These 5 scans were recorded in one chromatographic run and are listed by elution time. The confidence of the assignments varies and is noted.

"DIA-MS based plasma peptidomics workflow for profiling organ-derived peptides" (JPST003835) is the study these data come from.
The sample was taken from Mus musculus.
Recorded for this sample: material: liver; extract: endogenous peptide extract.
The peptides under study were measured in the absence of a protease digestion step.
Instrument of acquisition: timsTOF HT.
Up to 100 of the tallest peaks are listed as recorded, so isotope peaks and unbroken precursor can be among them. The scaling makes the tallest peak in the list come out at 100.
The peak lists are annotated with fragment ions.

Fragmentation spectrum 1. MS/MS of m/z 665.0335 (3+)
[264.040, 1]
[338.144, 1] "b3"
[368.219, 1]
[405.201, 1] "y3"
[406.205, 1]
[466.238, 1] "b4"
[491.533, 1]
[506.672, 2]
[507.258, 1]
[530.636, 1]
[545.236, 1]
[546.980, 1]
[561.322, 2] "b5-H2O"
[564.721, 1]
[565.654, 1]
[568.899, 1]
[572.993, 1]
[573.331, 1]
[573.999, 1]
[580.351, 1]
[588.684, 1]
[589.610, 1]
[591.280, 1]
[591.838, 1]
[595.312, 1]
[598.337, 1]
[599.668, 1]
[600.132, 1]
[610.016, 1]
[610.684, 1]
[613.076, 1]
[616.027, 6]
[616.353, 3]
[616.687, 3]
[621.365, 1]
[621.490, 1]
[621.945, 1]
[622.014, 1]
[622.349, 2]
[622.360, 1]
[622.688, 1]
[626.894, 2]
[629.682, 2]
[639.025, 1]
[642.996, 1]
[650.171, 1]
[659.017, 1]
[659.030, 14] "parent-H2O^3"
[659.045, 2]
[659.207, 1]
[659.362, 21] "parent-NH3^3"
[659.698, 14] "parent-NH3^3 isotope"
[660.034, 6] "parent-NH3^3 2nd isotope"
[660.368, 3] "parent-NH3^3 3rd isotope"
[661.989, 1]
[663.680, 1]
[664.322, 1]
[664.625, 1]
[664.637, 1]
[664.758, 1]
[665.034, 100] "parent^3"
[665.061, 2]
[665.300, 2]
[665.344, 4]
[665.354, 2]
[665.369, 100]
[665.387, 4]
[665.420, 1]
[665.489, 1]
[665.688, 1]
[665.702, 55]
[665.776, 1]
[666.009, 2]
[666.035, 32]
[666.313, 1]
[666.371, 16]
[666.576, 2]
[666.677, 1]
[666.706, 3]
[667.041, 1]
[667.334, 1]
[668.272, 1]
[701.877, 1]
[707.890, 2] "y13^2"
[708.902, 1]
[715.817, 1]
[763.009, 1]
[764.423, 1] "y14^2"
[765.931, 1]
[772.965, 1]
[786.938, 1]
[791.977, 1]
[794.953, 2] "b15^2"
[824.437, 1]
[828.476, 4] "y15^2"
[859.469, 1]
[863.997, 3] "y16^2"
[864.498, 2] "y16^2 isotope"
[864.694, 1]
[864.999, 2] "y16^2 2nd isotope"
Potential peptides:
  EHAKLQASVRGPSVKKEE (fairly confident)
Molecular formula: C85H145N27O28; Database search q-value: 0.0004

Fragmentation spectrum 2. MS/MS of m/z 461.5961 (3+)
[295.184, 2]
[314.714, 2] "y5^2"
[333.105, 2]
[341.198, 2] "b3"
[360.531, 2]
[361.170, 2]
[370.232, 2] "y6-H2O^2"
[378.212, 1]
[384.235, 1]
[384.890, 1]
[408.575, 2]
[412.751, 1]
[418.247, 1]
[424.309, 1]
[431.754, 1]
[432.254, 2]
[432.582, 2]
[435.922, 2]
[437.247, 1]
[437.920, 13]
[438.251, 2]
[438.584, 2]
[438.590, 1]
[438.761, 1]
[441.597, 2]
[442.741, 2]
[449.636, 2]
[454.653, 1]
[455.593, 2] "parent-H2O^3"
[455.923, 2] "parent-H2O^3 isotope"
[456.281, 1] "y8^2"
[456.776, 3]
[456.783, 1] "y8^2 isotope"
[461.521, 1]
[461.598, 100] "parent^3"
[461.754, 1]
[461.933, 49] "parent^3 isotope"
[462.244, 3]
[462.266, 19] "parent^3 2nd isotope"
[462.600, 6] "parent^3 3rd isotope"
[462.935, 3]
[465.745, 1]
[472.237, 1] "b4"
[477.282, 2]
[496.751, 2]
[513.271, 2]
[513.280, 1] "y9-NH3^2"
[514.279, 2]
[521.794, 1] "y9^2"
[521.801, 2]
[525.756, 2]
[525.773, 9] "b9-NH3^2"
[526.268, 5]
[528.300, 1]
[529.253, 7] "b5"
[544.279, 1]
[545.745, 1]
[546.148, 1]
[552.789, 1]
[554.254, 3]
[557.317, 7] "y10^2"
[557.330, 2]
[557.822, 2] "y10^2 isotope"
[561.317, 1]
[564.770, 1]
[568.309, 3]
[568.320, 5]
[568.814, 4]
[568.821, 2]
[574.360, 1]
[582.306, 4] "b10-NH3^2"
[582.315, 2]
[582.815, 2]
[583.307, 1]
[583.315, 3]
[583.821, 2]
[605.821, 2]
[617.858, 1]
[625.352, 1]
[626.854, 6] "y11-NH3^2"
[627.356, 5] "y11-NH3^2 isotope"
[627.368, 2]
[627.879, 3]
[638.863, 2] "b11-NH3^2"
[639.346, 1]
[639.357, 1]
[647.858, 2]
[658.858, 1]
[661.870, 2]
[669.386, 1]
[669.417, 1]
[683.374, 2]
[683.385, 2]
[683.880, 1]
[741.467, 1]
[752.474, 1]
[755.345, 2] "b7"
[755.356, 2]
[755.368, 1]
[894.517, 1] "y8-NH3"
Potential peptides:
  (+42.01)-ARAMGPERRLLA (confident)
Molecular formula: C58H103N21O16S; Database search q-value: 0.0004

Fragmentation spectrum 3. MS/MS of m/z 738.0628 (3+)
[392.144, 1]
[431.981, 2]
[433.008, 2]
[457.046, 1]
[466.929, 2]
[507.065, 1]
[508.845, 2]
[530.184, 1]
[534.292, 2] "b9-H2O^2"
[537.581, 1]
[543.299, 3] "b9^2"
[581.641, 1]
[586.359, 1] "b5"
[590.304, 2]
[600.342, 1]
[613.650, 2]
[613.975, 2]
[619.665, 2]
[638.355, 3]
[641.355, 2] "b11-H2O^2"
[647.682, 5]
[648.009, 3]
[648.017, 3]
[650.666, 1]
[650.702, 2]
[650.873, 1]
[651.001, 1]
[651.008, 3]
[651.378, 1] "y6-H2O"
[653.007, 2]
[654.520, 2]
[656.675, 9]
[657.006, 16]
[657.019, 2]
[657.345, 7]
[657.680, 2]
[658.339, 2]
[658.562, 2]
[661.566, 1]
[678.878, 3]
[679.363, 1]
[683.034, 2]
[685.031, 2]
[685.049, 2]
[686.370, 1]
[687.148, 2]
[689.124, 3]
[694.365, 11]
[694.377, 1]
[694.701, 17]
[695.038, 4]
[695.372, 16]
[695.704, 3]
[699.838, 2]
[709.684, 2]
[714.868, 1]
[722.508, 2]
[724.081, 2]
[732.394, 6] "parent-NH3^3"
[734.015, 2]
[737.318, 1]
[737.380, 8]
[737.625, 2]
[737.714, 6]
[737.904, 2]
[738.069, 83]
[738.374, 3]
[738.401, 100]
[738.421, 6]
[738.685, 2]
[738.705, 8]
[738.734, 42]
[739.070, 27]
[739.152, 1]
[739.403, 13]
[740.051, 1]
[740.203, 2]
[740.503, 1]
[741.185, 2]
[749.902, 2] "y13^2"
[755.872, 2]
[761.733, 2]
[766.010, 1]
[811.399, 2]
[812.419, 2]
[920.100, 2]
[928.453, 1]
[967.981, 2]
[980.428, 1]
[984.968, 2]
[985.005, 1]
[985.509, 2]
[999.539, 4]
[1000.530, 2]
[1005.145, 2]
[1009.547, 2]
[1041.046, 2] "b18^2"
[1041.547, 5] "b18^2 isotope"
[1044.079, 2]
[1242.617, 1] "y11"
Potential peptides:
  SKLEKQQKDLTEDHSSLLL (fairly confident)
Molecular formula: C95H162N26O34; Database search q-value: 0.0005

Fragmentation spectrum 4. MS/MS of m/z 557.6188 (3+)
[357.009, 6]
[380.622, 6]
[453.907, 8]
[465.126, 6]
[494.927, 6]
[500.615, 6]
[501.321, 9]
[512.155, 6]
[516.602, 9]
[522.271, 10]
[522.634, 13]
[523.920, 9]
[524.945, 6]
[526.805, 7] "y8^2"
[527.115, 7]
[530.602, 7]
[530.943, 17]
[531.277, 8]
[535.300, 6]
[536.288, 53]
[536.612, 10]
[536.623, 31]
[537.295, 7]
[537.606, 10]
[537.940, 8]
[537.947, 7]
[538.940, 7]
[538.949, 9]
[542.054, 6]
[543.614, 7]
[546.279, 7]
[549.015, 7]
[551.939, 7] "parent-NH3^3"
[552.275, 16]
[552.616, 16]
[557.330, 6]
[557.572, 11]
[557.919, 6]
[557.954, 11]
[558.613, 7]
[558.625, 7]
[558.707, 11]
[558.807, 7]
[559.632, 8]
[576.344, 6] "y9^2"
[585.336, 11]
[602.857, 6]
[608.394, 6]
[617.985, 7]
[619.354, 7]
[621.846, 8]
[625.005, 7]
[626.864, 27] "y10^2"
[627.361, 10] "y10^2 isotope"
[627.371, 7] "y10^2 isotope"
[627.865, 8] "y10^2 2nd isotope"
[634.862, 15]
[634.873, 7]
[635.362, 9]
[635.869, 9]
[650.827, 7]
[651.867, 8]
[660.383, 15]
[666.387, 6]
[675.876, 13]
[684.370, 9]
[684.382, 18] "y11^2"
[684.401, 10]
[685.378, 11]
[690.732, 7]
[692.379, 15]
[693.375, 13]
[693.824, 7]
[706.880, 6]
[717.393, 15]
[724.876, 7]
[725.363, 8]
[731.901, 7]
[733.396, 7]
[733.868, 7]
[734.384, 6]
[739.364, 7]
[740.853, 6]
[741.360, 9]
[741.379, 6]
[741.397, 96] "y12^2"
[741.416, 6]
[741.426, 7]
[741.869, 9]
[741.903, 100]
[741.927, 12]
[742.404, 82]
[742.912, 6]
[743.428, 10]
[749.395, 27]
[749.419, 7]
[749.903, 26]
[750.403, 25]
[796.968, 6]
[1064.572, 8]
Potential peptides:
  (+42.01)-M(+15.99)NDTVTIRTRKFM (tentative)
  (+42.01)-M(+15.99)NDTVTLRTRKFM (tentative)
I/L variants: identical fragment masses.

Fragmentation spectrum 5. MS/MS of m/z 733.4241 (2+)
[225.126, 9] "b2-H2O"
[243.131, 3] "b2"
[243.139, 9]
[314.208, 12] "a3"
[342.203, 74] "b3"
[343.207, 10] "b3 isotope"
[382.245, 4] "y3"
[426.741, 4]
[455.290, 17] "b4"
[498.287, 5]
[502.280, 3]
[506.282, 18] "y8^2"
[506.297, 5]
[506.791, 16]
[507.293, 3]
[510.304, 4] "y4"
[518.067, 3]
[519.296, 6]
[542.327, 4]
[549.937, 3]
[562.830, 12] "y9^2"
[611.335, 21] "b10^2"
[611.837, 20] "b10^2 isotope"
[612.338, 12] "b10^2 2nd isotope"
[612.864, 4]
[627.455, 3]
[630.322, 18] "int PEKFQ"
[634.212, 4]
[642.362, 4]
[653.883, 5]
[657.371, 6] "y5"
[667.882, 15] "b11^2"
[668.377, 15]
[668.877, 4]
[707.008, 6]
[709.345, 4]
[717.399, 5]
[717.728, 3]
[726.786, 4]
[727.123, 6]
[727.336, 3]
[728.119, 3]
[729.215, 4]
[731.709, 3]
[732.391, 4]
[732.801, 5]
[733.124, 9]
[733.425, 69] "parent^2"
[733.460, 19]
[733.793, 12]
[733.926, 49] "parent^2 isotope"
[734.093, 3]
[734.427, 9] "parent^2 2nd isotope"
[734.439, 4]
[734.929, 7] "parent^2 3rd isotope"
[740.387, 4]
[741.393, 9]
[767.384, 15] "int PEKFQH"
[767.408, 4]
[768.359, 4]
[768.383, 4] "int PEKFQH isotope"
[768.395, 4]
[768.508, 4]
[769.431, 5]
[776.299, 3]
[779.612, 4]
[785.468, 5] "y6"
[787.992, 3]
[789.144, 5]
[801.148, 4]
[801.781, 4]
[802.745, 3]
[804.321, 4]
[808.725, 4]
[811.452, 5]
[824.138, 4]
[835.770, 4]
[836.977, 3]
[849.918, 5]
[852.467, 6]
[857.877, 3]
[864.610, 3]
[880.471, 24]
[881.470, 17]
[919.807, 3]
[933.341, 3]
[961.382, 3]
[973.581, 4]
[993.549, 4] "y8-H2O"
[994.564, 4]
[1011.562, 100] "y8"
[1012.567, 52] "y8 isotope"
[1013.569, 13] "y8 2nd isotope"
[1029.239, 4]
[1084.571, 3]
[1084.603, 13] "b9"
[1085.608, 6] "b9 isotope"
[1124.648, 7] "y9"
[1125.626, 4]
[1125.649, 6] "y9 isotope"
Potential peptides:
  (+42.01)-SLVIPEKFQHIL (confident)
Molecular formula: C70H112N16O18; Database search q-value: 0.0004